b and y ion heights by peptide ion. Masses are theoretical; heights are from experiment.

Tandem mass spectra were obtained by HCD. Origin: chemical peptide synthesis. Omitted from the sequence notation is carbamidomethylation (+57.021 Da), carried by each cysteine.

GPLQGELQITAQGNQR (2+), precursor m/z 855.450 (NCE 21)
```
1535.781	2 <b15>
1407.723	2 <b14>
1314.676	32 <y12>
1293.680	4 <b13>
1257.655	9 <y11>
1236.658	27 <b12>
1128.612	39 <y10>
1108.600	21 <b11>
1037.563	27 <b10>
1015.528	54 <y9>
936.515	56 <b9>
887.469	58 <y8>
826.939	9 <y15++>
823.431	45 <b8>
778.413	12 <y14++>
774.385	100 <y7>
721.871	31 <y13++>
695.372	29 <b7>
673.338	42 <y6>
602.300	39 <y5>
582.288	16 <b6>
474.242	43 <y4>
453.246	6 <b5>
417.220	7 <y3>
396.224	30 <b4>
303.178	6 <y2>
268.166	6 <b3>
175.119	9 <y1>
155.081	3 <b2>
```

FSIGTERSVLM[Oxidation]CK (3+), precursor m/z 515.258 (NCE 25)
```
1090.589	1 <b10>
753.363	1 <y6>
698.850	71 <y12++>
655.334	100 <y11++>
598.792	78 <y10++>
570.281	7 <y9++>
519.757	2 <y8++>
455.236	1 <y7++>
454.179	1 <y3>
405.213	1 <b4>
348.192	1 <b3>
307.143	2 <y2>
235.108	22 <b2>
147.113	1 <y1>
```

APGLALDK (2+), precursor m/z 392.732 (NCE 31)
```
713.419	10 <y7>
638.351	1 <b7>
616.366	44 <y6>
559.345	7 <y5>
446.261	11 <y4>
375.224	8 <y3>
357.213	100 <y7++>
339.203	7 <b4>
262.140	9 <y2>
226.119	4 <b3>
169.097	7 <b2>
147.113	15 <y1>
```

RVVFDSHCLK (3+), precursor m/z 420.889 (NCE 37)
```
906.414	3 <y7>
841.432	10 <b7>
759.345	8 <y6>
704.373	49 <b6>
644.318	12 <y5>
617.341	99 <b5>
557.286	13 <y4>
502.314	28 <b4>
501.235	2 <b8++>
421.219	22 <b7++>
420.228	50 <y3>
355.245	100 <b3>
322.663	18 <y5++>
279.147	35 <y4++>
260.197	11 <y2>
256.177	45 <b2>
147.113	33 <y1>
```

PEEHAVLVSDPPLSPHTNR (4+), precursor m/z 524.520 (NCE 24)
```
1077.521	2 <b10>
1018.543	1 <y9>
921.490	3 <y8>
875.462	2 <b8>
824.437	1 <y7>
776.394	10 <b7>
736.375	1 <b14++>
716.881	4 <y13++>
711.353	3 <y6>
666.673	1 <y18+++>
663.310	11 <b6>
660.339	10 <y12++>
636.317	1 <b12++>
624.321	5 <y5>
623.659	1 <y17+++>
610.805	17 <y11++>
587.791	1 <b11++>
567.289	7 <y10++>
564.241	6 <b5>
539.264	14 <b10++>
527.268	1 <y4>
511.279	2 <y14+++>
509.775	100 <y9++>
493.204	2 <b4>
481.751	3 <b9++>
478.256	1 <y13+++>
461.249	8 <y8++>
440.562	2 <y12+++>
438.235	8 <b8++>
412.722	1 <y7++>
407.539	1 <y11+++>
390.210	1 <y3>
388.701	23 <b7++>
378.528	1 <y10+++>
356.180	1 <y6++>
340.186	12 <y9+++>
332.158	13 <b6++>
312.664	3 <y5++>
289.162	1 <y2>
282.624	4 <b5++>
264.138	1 <y4++>
247.106	1 <b4++>
227.103	1 <b2>
175.119	1 <y1>
```

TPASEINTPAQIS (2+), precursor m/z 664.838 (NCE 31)
```
1110.543	50 <b11>
982.484	61 <b10>
814.394	100 <b8>
713.346	35 <b7>
599.304	33 <b6>
515.282	20 <y5>
486.219	22 <b5>
357.177	13 <b4>
347.193	7 <y3>
270.145	17 <b3>
219.134	67 <y2>
199.108	12 <b2>
106.050	11 <y1>
```

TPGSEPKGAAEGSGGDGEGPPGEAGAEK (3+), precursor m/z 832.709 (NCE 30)
```
1641.699	5 <b19>
1584.677	4 <b18>
1327.576	6 <y15>
1283.586	4 <b15>
1270.555	5 <y14>
1213.533	5 <y13>
1169.543	5 <b13>
1149.510	49 <y26++>
1098.506	21 <y12>
1082.511	5 <b12>
1077.483	5 <y24++>
1041.485	10 <y11>
1025.490	9 <b11>
964.435	12 <y22++>
912.442	100 <y10>
855.421	70 <y9>
821.353	12 <b19++>
792.842	14 <b18++>
758.368	71 <y8>
736.318	4 <y17++>
728.321	9 <b17++>
707.808	8 <y16++>
699.810	10 <b16++>
664.292	7 <y15++>
661.315	17 <y7>
642.297	13 <b15++>
635.781	3 <y14++>
607.270	4 <y13++>
604.294	6 <y6>
475.251	30 <y5>
472.204	9 <b5>
456.725	22 <y10++>
428.214	65 <y9++>
404.214	25 <y4>
379.688	11 <y8++>
347.193	5 <y3>
343.161	5 <b4>
276.155	10 <y2>
199.108	33 <b2>
147.113	7 <y1>
```

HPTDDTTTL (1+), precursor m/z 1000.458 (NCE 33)
```
869.364	6 <b8>
863.399	11 <y8>
768.316	2 <b7>
766.346	1 <y7>
667.268	1 <b6>
566.221	3 <b5>
451.194	3 <b4>
435.245	1 <y4>
336.167	3 <b3>
235.119	100 <b2>
233.150	3 <y2>
```

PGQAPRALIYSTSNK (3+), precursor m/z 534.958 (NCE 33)
```
1154.632	2 <b11>
1067.600	4 <b10>
996.536	2 <y9>
925.499	1 <y8>
904.536	16 <b9>
812.415	5 <y7>
791.452	13 <b8>
753.407	100 <y14++>
724.896	25 <y13++>
699.331	22 <y6>
678.368	5 <b7>
660.867	30 <y12++>
625.349	21 <y11++>
577.819	5 <b11++>
576.822	1 <y10++>
536.267	16 <y5>
534.303	8 <b10++>
452.772	13 <b9++>
449.235	8 <y4>
396.230	16 <b8++>
354.177	6 <b4>
350.169	2 <y6++>
348.188	11 <y3>
339.688	4 <b7++>
304.169	2 <b6++>
283.140	16 <b3>
261.156	14 <y2>
155.081	17 <b2>
147.113	14 <y1>
```

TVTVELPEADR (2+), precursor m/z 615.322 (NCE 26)
```
1029.521	65 <y9>
928.473	22 <y8>
829.405	74 <y7>
700.362	47 <y6>
587.278	100 <y5>
530.282	17 <b5>
515.264	16 <y9++>
464.740	5 <y8++>
361.183	6 <y3>
302.171	25 <b3>
294.143	4 <y5++>
201.123	83 <b2>
175.119	29 <y1>
```

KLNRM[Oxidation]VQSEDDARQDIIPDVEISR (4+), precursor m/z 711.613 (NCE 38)
```
1041.594	8 <y9>
979.477	17 <y17++>
958.468	12 <b16++>
928.510	11 <y8>
901.926	30 <b15++>
871.439	11 <y15++>
861.434	23 <b22+++>
815.426	100 <y7>
813.926	11 <y14++>
780.383	7 <b13++>
756.412	43 <y13++>
718.373	31 <y6>
642.843	8 <y11++>
639.315	9 <b16+++>
603.346	64 <y5>
601.620	25 <b15+++>
504.278	18 <y4>
408.217	16 <y7++>
375.235	20 <y3>
262.151	9 <y2>
242.186	7 <b2>
175.119	92 <y1>
```

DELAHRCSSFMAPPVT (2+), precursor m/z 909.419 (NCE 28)
```
1405.599	32 <b12>
1389.640	1 <y12>
1334.562	6 <b11>
1252.581	1 <y11>
1203.521	2 <b10>
1056.453	1 <b9>
969.421	1 <b8>
849.890	9 <b15++>
800.356	4 <b14++>
787.384	1 <y14++>
751.829	14 <b13++>
722.358	1 <b6>
703.303	29 <b12++>
695.324	1 <y12++>
667.784	10 <b11++>
602.264	8 <b10++>
566.257	1 <b5>
528.730	2 <b9++>
484.277	5 <y5>
413.239	100 <y4>
358.161	2 <b3>
316.187	7 <y3>
245.077	2 <b2>
219.134	1 <y2>
110.071	1 <H immonium>
```

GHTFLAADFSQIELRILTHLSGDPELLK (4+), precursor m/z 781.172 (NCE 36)
```
1283.697	9 <y23++>
1212.660	4 <y21++>
1155.147	9 <y20++>
1108.600	6 <y10>
1081.613	7 <y19++>
1038.097	3 <y18++>
974.067	4 <y17++>
971.541	15 <y9>
917.525	7 <y16++>
900.476	5 <b16++>
858.457	27 <y8>
832.455	3 <y22+++>
813.389	11 <b8>
771.425	8 <y7>
755.411	5 <b20+++>
698.362	7 <b7>
627.325	13 <b6>
599.376	80 <y5>
556.288	14 <b5>
554.803	5 <y10++>
443.204	11 <b4>
373.281	13 <y3>
296.135	39 <b3>
260.197	22 <y2>
195.088	100 <b2>
147.113	25 <y1>
```

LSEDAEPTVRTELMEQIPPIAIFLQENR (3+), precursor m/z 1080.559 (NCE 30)
```
1942.943	4 <b17>
1829.859	3 <b16>
1701.800	3 <b15>
1572.757	2 <b14>
1538.869	1 <y13>
1455.755	1 <y25++>
1441.717	4 <b13>
1410.810	3 <y12>
1362.723	1 <y23++>
1328.633	4 <b12>
1297.726	100 <y11>
1200.674	20 <y10>
1199.590	1 <b11>
1149.617	1 <y19++>
1103.621	6 <y9>
1098.543	1 <b10>
990.537	17 <y8>
971.975	1 <b17++>
919.500	10 <y7>
915.433	2 <b16++>
851.404	3 <b15++>
806.416	17 <y6>
786.882	2 <b14++>
742.325	1 <b7>
721.362	2 <b13++>
664.820	2 <b12++>
659.347	7 <y5>
649.367	92 <y11++>
645.273	6 <b6>
600.840	7 <y10++>
546.263	6 <y4>
516.230	4 <b5>
445.193	4 <b4>
418.204	2 <y3>
330.166	1 <b3>
289.162	8 <y2>
201.123	3 <b2>
175.119	3 <y1>
```